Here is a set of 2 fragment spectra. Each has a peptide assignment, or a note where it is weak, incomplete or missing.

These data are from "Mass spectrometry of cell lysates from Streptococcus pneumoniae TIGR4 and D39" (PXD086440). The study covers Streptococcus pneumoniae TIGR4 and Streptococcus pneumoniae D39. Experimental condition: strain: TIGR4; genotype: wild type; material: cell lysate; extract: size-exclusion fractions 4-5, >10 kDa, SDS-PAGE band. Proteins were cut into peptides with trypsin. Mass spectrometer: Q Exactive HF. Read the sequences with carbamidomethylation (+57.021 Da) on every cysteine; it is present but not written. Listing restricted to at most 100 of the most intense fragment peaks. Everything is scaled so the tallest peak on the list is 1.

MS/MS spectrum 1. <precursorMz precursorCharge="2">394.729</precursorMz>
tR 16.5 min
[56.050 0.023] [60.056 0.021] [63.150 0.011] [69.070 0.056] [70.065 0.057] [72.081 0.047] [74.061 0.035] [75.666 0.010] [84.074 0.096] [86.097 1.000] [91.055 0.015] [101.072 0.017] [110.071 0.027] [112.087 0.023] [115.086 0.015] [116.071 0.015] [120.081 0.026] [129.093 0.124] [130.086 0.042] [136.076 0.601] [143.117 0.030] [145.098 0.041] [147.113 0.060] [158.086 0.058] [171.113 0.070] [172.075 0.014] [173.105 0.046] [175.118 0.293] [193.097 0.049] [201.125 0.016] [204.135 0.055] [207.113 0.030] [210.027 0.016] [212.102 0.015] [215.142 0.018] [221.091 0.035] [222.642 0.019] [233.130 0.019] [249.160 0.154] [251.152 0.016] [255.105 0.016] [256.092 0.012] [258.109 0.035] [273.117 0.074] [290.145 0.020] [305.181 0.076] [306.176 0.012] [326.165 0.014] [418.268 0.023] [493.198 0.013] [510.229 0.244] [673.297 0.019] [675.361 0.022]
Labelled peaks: 147.11 y1; 204.14 y2; 305.18 y3; 418.27 y4; 675.36 y7; 171.11 b2; 130.09 y1-NH3; 201.13 y4-NH3++; 143.12 a2; 258.11 internal GAE; 74.06 imm T; 86.10 imm L/I
Match: LGAELTGK
Certainty: 80%
Not ruled out: LGAEITGK 15%

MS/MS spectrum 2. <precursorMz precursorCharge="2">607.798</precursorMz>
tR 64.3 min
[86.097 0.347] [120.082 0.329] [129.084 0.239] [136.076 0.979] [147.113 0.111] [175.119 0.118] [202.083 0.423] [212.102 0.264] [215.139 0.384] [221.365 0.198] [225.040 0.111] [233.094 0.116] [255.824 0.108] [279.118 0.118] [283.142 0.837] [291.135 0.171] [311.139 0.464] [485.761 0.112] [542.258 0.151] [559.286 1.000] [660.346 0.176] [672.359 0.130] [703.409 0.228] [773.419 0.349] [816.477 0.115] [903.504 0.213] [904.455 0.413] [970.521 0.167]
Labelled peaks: 175.12 y1; 559.29 y5; 672.36 y6; 773.42 y7; 904.46 y8; 311.14 b2; 542.26 y5-NH3; 283.14 a2; 215.14 internal TI; 233.09 internal MT; 279.12 internal FM; 86.10 imm L/I; 120.08 imm F; 136.08 imm Y
Match: YFMTIPEASR
Certainty: 99%
Not ruled out: n/a
Matched intensity: 68% | Backbone bonds with an ion: 5 of 9 | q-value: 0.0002 | From protein: Capsular polysaccharide biosynthesis protein (capD, A0A0H2ZRZ4) | Organism: Streptococcus pneumoniae